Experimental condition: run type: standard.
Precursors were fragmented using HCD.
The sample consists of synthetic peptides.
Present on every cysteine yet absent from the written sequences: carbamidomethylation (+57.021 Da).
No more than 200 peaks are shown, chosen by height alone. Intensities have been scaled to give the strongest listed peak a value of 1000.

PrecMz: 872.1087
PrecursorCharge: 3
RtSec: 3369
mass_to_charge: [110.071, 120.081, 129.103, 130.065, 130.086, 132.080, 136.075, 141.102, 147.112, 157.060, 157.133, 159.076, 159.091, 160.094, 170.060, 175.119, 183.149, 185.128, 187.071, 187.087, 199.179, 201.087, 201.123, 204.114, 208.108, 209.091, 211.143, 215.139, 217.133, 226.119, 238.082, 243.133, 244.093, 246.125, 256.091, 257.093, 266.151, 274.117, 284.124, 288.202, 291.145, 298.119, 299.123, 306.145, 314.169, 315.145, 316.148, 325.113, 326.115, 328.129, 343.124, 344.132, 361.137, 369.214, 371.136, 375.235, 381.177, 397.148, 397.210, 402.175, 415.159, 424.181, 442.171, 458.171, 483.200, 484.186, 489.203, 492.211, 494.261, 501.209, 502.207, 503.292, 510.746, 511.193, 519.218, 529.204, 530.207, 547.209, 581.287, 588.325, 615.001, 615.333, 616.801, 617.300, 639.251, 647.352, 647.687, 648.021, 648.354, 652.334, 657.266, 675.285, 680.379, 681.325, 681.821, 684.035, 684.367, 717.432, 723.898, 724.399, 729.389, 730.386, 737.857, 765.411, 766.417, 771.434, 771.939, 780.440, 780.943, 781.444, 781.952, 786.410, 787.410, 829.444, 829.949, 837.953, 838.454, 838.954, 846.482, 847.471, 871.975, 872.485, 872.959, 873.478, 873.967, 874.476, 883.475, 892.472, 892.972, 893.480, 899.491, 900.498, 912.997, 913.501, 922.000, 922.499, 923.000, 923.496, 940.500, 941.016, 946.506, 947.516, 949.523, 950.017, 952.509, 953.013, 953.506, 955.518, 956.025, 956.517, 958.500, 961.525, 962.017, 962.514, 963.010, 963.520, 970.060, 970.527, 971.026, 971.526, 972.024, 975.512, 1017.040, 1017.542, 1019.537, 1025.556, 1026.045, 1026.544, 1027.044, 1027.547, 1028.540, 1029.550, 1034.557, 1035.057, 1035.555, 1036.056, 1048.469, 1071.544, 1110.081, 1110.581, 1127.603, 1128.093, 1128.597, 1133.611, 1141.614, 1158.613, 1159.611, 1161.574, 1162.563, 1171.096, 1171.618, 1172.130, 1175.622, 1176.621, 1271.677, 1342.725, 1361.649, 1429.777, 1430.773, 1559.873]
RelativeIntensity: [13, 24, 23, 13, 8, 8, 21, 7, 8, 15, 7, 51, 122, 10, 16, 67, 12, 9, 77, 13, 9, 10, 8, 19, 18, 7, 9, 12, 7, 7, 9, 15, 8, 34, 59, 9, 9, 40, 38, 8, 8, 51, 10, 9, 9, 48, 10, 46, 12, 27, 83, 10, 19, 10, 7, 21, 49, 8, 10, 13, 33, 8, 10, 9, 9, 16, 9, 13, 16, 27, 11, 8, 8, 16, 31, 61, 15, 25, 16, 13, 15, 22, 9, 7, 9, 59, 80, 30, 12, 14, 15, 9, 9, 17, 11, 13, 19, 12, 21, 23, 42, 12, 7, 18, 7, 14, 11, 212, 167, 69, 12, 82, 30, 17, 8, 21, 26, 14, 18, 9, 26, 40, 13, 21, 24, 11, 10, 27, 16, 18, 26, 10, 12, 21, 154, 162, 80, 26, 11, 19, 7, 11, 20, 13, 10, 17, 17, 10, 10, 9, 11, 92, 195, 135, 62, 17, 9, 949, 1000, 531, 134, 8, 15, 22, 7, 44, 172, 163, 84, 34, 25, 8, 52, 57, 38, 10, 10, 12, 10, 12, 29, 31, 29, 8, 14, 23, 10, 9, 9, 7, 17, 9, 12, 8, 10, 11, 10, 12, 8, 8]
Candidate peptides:
#1 DASSWQPPADLSALSLEEVSRSLR	99%
Formula: C112H180N32O40 | Precursor mass error: +0.3 ppm | Share of listed intensity explained: 76% | Cleavages seen: 17 of 23 | Observed mass: 2613.304 Da
Fragment matches: y1 at 175.119; y2 at 288.202; y3 at 375.235; y6 at 717.432; y7 at 846.482; y8 at 975.512; y10 at 1175.622; y10++ at 588.325; y12++ at 680.379; y13++ at 723.898; y14 at 1559.873; y14++ at 780.440; y15++ at 837.953; y17++ at 922.000; y18++ at 970.527; y19++ at 1034.557; y20++ at 1127.603; y21++ at 1171.096; b2 at 187.071; b4 at 361.137; b5 at 547.209; y7-NH3 at 829.444; y8-NH3 at 958.500; y10-NH3 at 1158.613; y11-NH3 at 1271.677; y12-NH3 at 1342.725; y13-NH3 at 1429.777; y14-H2O++ at 771.434; y17-H2O++ at 912.997; y17-NH3++ at 913.501; y18-H2O++ at 961.525; y18-NH3++ at 962.017; y19-H2O++ at 1025.556; y19-NH3++ at 1026.045; b3-H2O at 256.091; b4-H2O at 343.124; b5-H2O at 529.204; b6-H2O at 657.266; a2 at 159.076; a5 at 519.218; internal AL-CO at 157.133; internal AL at 185.128; internal LS at 201.123; internal LE-CO at 215.139; internal QP at 226.119; internal LE at 243.133; internal SW-CO at 246.125; internal PPA at 266.151; internal SW at 274.117; internal PAD at 284.124; internal WQ at 315.145; internal DLS at 316.148; internal PPAD at 381.177; internal PADL at 397.210; internal SWQ at 402.175; internal PPADL at 494.261; imm(W) at 159.091; imm(W) 13C at 160.094; b3-H2O 13C at 257.093; b5-H2O 13C at 530.207; y13++ 13C at 724.399; y14-H2O++ 13C at 771.939; y14++ 13C at 780.943; y14++ 13C2 at 781.444; y14++ 13C3 at 781.952; y15++ 13C at 838.454; y15++ 13C2 at 838.954; y17++ 13C at 922.499; y17++ 13C2 at 923.000; y17++ 13C3 at 923.496; y18-NH3++ 13C at 962.514; y18-NH3++ 13C2 at 963.010; y18-NH3++ 13C3 at 963.520; y18++ 13C at 971.026; y18++ 13C2 at 971.526; y18++ 13C3 at 972.024; y19-NH3++ 13C at 1026.544; y19-NH3++ 13C2 at 1027.044; y19-NH3++ 13C3 at 1027.547; y19++ 13C at 1035.057; y19++ 13C2 at 1035.555; y19++ 13C3 at 1036.056; y10-NH3 13C at 1159.611; y10 13C at 1176.621; y13-NH3 13C at 1430.773